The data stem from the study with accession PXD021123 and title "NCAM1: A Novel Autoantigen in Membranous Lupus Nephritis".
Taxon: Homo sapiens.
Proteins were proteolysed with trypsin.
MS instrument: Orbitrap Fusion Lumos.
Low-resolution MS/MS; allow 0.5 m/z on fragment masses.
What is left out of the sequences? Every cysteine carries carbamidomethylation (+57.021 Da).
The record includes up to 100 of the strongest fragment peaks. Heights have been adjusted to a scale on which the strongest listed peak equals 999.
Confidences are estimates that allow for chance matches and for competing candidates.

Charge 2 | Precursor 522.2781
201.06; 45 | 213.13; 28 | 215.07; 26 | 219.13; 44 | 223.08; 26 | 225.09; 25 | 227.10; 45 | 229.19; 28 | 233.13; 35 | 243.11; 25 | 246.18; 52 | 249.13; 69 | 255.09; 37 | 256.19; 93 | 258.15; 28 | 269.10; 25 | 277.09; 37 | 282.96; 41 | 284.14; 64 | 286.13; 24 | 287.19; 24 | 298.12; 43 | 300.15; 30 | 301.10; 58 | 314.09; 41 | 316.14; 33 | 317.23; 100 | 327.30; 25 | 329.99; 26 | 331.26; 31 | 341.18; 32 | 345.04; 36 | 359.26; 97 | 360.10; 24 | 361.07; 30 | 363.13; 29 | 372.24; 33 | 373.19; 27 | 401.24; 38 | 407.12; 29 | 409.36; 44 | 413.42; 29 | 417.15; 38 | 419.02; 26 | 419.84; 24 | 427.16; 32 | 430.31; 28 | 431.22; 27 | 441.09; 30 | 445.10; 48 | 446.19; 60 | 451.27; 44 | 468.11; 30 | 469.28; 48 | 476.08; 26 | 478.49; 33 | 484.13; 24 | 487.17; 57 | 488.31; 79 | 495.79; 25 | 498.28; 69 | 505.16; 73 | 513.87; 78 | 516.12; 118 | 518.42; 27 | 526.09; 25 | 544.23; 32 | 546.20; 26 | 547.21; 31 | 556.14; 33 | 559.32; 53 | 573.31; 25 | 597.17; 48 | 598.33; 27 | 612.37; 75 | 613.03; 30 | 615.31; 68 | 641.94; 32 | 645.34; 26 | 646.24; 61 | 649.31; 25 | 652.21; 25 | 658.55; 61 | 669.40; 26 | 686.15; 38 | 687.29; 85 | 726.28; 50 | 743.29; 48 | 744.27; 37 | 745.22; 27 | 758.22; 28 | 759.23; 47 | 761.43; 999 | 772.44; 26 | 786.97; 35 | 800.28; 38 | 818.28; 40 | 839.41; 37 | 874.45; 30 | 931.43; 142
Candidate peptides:
  GAKGSSGPTGPK 90%
Mods: none
Formula: C43H74N14O16
Calculated mass: 1042.5407 Da
Precursor mass error: +0.9 ppm
Explained intensity: 6%
Bonds covered: 4 of 11
From protein: Collagen alpha-1(V) chain (COL5A1, P20908)
Residues: 1543-1554
Species: Homo sapiens
Order not shown by the fragments: G1-G4, S6-T9, P11-K12
Identified fragments: a3 = 229.19, a4 = 286.13, y3 = 301.10, b4 = 314.09, b5 = 401.24, b9-NH3 = 726.28, b9 = 743.29, b10 = 800.28